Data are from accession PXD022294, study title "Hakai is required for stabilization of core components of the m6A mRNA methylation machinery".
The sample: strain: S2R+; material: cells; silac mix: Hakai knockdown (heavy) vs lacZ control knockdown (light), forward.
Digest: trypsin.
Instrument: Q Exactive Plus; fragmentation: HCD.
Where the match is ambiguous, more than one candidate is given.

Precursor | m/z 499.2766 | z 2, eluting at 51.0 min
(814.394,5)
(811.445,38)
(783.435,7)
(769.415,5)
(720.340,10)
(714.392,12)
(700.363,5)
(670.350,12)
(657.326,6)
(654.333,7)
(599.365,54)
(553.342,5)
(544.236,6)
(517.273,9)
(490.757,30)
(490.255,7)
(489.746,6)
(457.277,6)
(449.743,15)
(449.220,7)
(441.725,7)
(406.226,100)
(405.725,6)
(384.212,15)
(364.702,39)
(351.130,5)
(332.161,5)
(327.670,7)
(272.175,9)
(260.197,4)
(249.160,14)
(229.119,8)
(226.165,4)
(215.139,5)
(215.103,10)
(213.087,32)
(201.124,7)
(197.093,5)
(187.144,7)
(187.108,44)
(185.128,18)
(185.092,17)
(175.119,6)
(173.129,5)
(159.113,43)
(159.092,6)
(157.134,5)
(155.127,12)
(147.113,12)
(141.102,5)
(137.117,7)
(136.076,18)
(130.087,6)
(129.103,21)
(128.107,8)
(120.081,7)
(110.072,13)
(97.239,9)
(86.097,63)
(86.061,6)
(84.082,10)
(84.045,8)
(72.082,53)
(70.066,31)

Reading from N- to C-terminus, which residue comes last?
Lysine, i.e. K.

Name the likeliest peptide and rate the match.
VSPDPYAIK(+8.01) (very strong, 98%)

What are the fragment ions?
imm(P) (70.066); imm(V) (72.082); imm(L/I) (86.097); imm(Y) (136.076); y1-H2O (137.117); y1 (155.127); int. AI-CO (157.134); a2 (159.113); int. SP (185.092); int. AI (185.128); b2 (187.108); int. PD (213.087); int. PYA (332.161); y7^2+ (406.226); y8^2+ (449.743); y5 (599.365); int. PDPYAI (657.326); y6 (714.392); y7 (811.445)

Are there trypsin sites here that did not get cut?
No missed sites.

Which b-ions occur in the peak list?
b2.

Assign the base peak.
m/z 406.226 is y7^2+: the last 7 residues (PDPYAIK), charge 2+.